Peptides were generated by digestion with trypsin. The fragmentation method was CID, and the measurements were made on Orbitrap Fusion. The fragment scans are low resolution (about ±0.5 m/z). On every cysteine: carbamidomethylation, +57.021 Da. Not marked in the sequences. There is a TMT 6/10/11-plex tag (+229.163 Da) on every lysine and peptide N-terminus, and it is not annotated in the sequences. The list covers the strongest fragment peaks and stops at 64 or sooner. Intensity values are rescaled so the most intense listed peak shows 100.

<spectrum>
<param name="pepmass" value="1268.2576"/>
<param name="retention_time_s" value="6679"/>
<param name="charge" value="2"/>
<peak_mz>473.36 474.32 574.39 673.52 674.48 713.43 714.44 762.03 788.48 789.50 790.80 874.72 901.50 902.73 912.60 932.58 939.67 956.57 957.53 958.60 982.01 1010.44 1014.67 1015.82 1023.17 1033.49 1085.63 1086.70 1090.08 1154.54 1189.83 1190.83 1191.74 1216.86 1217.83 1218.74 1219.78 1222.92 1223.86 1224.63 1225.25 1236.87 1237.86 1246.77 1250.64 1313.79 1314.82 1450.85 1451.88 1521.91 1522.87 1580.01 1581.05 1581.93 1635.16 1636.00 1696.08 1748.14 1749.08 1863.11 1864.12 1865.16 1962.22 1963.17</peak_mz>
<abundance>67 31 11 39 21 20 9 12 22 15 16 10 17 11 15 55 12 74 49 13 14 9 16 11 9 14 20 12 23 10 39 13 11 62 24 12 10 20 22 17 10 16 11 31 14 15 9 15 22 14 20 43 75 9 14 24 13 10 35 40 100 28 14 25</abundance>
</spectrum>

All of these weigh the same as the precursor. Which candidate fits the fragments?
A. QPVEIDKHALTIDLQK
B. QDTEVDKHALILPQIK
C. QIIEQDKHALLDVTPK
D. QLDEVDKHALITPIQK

C fits best.

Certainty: 0.99
Explained peaks: 473.36 = y2, 574.39 = y3, 673.52 = y4, 788.48 = y5, 901.50 = y6, 1014.67 = y7, 1085.63 = y8, 1580.01 = y10, 790.80 = y10^2+, 713.43 = b4, 956.57 = b6, 1313.79 = b7, 1450.85 = b8, 1521.91 = b9, 1748.14 = b11, 874.72 = b11^2+, 1863.11 = b12, 1962.22 = b13, 939.67 = b6-17, 674.48 = y4 M+1, 714.44 = b4 M+1, 957.53 = b6 M+1, 1015.82 = y7 M+1, 1086.70 = y8 M+1, 1314.82 = b7 M+1